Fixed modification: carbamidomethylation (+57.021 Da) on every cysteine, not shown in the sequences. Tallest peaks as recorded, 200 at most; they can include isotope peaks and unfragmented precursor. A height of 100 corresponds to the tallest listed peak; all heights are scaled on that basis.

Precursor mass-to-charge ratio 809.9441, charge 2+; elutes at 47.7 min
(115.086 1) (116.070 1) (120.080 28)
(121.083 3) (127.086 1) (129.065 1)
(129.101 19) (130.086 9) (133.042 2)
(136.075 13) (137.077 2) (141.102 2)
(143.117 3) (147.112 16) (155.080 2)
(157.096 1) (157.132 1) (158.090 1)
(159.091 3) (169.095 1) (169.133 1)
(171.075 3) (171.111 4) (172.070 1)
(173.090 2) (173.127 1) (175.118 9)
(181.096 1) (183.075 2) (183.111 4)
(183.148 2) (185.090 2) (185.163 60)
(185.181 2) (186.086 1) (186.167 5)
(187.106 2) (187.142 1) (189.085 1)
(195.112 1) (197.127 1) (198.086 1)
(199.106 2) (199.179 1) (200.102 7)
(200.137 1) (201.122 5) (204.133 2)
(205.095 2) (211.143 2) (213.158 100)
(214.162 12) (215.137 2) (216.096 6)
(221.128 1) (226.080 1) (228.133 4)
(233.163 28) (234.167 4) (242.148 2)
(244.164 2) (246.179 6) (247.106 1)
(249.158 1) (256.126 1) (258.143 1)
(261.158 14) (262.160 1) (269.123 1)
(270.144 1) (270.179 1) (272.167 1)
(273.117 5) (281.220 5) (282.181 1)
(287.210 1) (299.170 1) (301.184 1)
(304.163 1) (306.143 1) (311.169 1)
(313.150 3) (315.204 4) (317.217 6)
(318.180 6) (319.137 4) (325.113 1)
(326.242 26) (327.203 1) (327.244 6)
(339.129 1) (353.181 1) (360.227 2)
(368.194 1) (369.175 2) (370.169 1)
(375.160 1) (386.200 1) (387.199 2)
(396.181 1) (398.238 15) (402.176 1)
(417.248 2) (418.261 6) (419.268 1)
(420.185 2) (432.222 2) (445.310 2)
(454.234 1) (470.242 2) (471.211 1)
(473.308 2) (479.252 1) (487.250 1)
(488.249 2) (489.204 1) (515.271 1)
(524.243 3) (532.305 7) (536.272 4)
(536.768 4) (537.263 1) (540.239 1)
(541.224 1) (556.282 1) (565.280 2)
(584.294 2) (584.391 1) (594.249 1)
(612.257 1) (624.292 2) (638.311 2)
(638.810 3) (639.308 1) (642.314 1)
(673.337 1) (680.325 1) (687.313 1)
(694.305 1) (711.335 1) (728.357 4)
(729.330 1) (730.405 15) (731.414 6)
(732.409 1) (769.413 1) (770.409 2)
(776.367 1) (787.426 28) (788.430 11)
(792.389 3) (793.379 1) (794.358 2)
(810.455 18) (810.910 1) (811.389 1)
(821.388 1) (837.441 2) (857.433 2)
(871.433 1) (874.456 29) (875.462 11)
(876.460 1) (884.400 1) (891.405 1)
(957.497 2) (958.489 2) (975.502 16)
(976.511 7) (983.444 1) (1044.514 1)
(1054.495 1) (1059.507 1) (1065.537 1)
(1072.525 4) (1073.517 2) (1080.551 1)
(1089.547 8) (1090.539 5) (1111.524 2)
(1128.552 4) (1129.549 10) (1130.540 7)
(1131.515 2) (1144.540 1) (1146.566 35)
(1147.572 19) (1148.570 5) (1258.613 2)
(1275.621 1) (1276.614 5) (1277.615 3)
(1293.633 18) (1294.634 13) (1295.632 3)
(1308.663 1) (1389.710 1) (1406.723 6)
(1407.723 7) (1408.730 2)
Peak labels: y1 = 147.112; y2 = 246.179; y3 = 317.217; y4 = 418.261; y5 = 532.305; y7 = 730.405; y8 = 787.426; y9 = 874.456; y10 = 975.502; y11 = 1089.547; y12 = 1146.566; y13 = 1293.633; y14 = 1406.723; b2 = 213.158; b3 = 326.242; b4 = 473.308; y1-H2O = 129.101; y1-NH3 = 130.086; y8-H2O = 769.413; y9-NH3 = 857.433; y10-H2O = 957.497; y10-H2O^2+ = 479.252; y11-NH3 = 1072.525; y11-H2O^2+ = 536.272; y11-NH3^2+ = 536.768; y12-H2O = 1128.552; y12-NH3 = 1129.549; y12-NH3^2+ = 565.280; y13-H2O = 1275.621; y13-NH3 = 1276.614; y13-H2O^2+ = 638.311; y13-NH3^2+ = 638.810; a2 = 185.163; internal GP-CO = 127.086; internal AV-CO = 143.117; internal GP = 155.080; internal TS-H2O = 171.075; internal AV = 171.111; internal GN = 172.070; internal TA = 173.090; internal PT-H2O = 181.096; internal TS = 189.085; internal NT-H2O = 198.086; internal PT = 199.106; internal FG = 205.095; internal NT = 216.096; internal LF-CO = 233.163; internal GPT = 256.126; internal LF = 261.158; internal GNT = 273.117; internal PTN = 313.150; internal LFG = 318.180; internal FGN = 319.137; internal VLF = 360.227; internal GPTN = 370.169; internal NTAV = 386.200; internal VLFG = 417.248; internal FGNT = 420.185; internal LFGN = 432.222; immonium F = 120.080; immonium F isotope = 121.083; a2 isotope = 186.167; b2 isotope = 214.162; internal LF-CO isotope = 234.167; internal LF isotope = 262.160; b3 isotope = 327.244; y4 isotope = 419.268; y13-NH3^2+ isotope = 639.308; y7 isotope = 731.414; y8 isotope = 788.430; y9 isotope = 875.462; y9 2nd isotope = 876.460; y10 isotope = 976.511; y12 isotope = 1147.572; y12 2nd isotope = 1148.570; y13-NH3 isotope = 1277.615; y13 isotope = 1294.634; y13 2nd isotope = 1295.632; y14 isotope = 1407.723; y14 2nd isotope = 1408.730
Assignment: LVLFGNTSGPTNTAVK [99%]
Calculated monoisotopic mass: 1617.8726 Da
Error: +0.6 ppm
Explained intensity: 74%
Cleavages seen: 13 of 15
Taxon: Phaeodactylum tricornutum

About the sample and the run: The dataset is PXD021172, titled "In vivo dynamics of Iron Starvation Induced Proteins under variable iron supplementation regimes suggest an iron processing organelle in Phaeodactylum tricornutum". Species sampled: Phaeodactylum tricornutum. The sample: material: cells. The protease here was trypsin. The mass spectrometer was Q Exactive Plus.